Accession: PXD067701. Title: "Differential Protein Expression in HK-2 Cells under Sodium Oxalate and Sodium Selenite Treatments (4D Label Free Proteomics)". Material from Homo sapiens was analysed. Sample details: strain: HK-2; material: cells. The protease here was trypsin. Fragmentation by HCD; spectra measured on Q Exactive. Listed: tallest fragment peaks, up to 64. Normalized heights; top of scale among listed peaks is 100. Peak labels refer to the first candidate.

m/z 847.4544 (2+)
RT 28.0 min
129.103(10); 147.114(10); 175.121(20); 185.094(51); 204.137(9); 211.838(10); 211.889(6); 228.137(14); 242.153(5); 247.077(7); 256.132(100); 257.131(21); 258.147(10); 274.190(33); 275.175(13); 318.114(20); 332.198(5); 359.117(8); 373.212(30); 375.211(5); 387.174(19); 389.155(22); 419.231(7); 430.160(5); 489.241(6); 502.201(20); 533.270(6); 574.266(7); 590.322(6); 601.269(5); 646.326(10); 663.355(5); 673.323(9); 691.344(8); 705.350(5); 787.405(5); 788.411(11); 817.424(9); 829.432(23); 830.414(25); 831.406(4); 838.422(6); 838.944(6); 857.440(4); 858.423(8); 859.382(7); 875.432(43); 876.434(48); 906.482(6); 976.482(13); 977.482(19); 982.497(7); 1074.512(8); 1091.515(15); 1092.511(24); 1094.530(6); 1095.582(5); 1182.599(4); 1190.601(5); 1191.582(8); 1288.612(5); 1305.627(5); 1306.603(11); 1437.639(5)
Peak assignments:
m/z 175.121: y1 +R
m/z 691.344: y7
m/z 788.411: y8 +P
m/z 982.497: y10 +GH
m/z 1095.582: y11 +L
m/z 1182.599: y12 +S
m/z 228.137: b2 +IN
m/z 906.482: b10
m/z 838.422: p-H2O 2+
m/z 838.944: p-NH3 2+
Proposed sequence: INGGAVSLGHPIGMSGAR (prob. 80%)
Precursor neutral mass: 1692.894 Da